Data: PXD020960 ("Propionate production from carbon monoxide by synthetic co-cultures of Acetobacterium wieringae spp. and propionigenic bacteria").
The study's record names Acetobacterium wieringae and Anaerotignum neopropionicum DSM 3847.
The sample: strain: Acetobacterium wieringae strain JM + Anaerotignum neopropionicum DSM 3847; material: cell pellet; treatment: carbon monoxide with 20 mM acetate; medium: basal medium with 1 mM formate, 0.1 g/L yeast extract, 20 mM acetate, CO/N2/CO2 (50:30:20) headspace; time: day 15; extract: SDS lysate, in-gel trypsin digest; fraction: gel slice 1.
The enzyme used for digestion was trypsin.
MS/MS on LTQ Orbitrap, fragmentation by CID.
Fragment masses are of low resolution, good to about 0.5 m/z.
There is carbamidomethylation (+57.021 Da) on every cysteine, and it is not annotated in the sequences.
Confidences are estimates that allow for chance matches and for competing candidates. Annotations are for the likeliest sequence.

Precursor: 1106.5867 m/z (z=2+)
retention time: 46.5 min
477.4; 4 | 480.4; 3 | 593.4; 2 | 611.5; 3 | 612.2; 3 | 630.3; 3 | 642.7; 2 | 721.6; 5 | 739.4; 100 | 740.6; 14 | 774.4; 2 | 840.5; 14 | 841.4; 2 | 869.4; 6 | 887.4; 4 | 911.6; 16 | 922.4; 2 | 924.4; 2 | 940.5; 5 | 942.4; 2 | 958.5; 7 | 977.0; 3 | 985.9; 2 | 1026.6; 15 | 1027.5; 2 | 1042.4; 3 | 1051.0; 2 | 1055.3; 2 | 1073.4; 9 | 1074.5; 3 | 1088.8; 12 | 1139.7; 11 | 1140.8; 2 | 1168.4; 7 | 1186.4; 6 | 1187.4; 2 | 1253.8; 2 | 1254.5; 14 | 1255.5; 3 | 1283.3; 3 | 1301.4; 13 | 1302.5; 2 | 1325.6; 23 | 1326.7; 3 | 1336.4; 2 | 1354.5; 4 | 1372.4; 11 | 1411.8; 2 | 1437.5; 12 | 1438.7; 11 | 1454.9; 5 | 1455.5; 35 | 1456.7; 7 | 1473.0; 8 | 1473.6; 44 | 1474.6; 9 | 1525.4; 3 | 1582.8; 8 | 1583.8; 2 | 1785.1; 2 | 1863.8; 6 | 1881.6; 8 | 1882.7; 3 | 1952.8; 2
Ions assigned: {"b6": 630.3, "y7": 739.4, "y7 iso1": 740.6, "b8": 774.4, "y8": 840.5, "y8 iso1": 841.4, "b9-H2O": 869.4, "b9": 887.4, "y9": 911.6, "b10-H2O": 940.5, "b10": 958.5, "y19++": 985.9, "y10": 1026.6, "y10 iso1": 1027.5, "y20++": 1042.4, "b11-H2O": 1055.3, "b11": 1073.4, "b11 iso1": 1074.5, "y11": 1139.7, "y11 iso1": 1140.8, "b12-H2O": 1168.4, "b12": 1186.4, "b12 iso1": 1187.4, "y12": 1254.5, "y12 iso1": 1255.5, "b13": 1301.4, "b13 iso1": 1302.5, "y13": 1325.6, "y13 iso1": 1326.7, "b14-H2O": 1354.5, "b14": 1372.4, "b15-H2O": 1455.5, "b15-H2O iso1": 1456.7, "b15": 1473.6, "b15 iso1": 1474.6, "y16": 1582.8, "y16 iso1": 1583.8, "b19-H2O": 1863.8, "b19": 1881.6, "b19 iso1": 1882.7}
Proposed sequence: AGLWSDGSLADLDATPPTIALK
Estimated confidence: 0.99
Competing matches: none found
Mods: none | Molecular formula: C99H158N24O33 | Precursor error: +7.5 ppm | Intensity explained: 82% | Bond coverage: 12 of 21